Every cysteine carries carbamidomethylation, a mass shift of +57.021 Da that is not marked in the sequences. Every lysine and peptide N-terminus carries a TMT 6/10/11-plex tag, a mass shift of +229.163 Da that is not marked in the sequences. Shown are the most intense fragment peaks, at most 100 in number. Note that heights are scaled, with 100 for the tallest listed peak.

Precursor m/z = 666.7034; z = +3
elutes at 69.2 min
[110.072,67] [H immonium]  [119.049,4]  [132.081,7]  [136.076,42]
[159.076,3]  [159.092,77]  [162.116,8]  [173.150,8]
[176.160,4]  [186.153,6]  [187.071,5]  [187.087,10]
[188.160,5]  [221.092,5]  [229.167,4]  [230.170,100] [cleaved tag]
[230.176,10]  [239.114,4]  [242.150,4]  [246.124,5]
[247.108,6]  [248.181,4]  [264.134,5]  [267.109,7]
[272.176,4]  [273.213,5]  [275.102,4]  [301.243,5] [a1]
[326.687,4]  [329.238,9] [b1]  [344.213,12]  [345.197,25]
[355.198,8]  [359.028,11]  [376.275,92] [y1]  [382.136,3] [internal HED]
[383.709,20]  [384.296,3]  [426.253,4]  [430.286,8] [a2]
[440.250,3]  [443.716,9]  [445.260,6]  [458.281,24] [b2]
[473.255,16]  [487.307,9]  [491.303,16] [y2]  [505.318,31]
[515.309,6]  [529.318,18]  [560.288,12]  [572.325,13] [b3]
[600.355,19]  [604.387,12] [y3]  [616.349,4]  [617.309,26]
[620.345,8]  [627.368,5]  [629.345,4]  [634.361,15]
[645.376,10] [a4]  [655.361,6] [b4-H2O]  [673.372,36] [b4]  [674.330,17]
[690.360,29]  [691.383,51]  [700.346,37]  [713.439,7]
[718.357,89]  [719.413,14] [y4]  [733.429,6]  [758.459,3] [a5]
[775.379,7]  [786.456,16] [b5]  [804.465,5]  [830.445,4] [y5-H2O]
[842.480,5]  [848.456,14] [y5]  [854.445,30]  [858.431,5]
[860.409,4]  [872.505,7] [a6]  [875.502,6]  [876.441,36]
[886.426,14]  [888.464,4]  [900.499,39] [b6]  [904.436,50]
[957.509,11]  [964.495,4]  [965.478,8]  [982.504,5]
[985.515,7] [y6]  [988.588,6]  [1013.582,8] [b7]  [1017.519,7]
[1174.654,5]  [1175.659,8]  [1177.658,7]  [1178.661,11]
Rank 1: VENTLNIHEDLDK (high, 99%)
Chemical formula: C81[13C]8H146N20[15N]2O29; Precursor mass error: +2.4 ppm; Cleavages seen: 12 of 12; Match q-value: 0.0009; Protein match: Nuclear receptor coactivator 7 (NCOA7, Q8NI08); Neutral mass: 1997.088 Da; Order not fixed by the main ion series: none
Likely co-fragmented peptide: NESGTWIQYGEEK, charge 3, m/z 667.01; its peaks: b2 473.255, y2 505.318, b3 560.288, b4 617.309, y3 634.361, y4 691.383, b5 718.357, y5 854.445, b6 904.436, y6 982.504, b7 1017.519

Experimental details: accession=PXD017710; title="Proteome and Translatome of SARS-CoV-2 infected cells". The specimen is from Homo sapiens. Conditions of this sample: run type: fraction series; material: cells; fraction: 3. Protease: trypsin. Acquired on Q Exactive HF with HCD.